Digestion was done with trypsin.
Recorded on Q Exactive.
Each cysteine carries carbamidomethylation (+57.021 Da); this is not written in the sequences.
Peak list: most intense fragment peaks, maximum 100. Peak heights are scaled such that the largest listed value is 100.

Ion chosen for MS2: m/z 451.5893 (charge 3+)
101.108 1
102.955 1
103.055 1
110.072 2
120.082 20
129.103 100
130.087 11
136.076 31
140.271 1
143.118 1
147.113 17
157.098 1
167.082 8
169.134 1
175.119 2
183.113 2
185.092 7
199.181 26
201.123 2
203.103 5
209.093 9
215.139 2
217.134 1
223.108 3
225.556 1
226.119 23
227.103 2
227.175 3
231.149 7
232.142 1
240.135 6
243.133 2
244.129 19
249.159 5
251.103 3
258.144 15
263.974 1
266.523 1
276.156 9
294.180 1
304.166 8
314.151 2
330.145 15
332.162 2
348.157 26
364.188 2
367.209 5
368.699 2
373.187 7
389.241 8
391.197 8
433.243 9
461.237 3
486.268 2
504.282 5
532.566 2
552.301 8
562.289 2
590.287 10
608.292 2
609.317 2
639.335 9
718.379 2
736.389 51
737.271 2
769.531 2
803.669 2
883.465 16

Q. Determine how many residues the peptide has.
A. The peptide is 11 residues long.

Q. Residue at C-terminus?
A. Lysine (K).

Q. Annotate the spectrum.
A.
* 147.113 = y1 +K
* 276.156 = y2 +E
* 389.241 = y3 +L
* 552.301 = y4 +Y
* 639.335 = y5 +S
* 736.389 = y6 +P
* 368.699 = y6 2+
* 883.465 = y7 +F
* 227.175 = b2 +LL
* 129.103 = y1-H2O
* 130.087 = y1-NH3
* 258.144 = y2-H2O
* 718.379 = y6-H2O
* 199.181 = a2
* 314.151 = int(FPS-H2O)
* 330.145 = int(PSY-H2O)
* 332.162 = int(FPS)
* 348.157 = int(PSY)
* 364.188 = int(SYL)
* 391.197 = int(DKF)
* 461.237 = int(PSYL)
* 504.282 = int(LDKF)
* 590.287 = int(PSYLE)
* 101.108 = Imm-K
* 120.082 = Imm-F
* 136.076 = Imm-Y

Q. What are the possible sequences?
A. LLDKFPSYLEK (very strong)